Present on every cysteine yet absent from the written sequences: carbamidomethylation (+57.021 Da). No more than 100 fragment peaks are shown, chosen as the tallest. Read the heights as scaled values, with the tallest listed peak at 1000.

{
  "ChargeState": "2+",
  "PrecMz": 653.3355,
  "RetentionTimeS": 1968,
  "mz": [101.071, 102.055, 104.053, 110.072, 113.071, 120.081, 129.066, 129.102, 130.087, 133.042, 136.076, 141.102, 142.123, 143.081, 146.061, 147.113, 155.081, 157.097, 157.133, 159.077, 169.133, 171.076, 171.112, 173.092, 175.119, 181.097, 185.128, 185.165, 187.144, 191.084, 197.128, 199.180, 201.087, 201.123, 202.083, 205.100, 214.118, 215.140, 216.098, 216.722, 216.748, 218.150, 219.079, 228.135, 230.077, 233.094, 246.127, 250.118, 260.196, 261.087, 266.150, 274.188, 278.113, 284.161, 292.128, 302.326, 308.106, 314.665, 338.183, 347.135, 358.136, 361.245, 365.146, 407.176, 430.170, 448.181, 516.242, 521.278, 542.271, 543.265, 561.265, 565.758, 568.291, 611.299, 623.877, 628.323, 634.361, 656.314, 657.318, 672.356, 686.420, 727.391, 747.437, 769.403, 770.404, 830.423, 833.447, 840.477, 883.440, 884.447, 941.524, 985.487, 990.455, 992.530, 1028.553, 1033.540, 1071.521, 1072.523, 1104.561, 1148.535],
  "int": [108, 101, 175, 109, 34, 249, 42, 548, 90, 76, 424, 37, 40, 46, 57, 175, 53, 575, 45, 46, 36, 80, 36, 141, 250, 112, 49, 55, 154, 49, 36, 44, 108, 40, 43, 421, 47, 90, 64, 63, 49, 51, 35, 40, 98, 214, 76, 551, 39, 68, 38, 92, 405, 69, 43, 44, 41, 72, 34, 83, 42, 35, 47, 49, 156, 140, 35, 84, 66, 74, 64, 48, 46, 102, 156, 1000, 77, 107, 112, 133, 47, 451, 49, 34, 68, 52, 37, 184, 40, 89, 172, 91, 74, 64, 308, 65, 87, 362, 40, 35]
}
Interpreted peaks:
mz,ion
175.12,y1 +R
274.19,y2 +V
628.32,y5 +PPC
314.67,y5^2
727.39,y6 +V
840.48,y7 +I
941.52,y8 +T
1028.55,y9 +S
278.11,b2 +NY
365.15,b3 +S
611.30,y5-NH3
261.09,b2-NH3
347.14,b3-H2O
448.18,b4-H2O
561.27,b5-H2O
250.12,a2
133.04,imm(C(cam))
136.08,imm(Y)
Possible peptides: {"NYSTIVPPCVR": "confident"}
Mods: only the fixed ones; Chemical formula: C57H92N16O17S; Calculated mass: 1304.6547 Da; Matched intensity: 37%; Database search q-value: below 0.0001; Observed mass: 1304.656 Da; Order not fixed by the main ion series: N1-Y2, P7-C9

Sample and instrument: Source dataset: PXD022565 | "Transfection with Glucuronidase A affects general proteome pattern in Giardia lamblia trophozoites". Biological source: Giardia duodenalis assemblage B. The sample: strain: WBC6; material: trophozoites; genotype: wild type (untransfected); medium: modified TYI-S-33. The peptides result from digestion with trypsin. Measured on Q Exactive HF (HCD).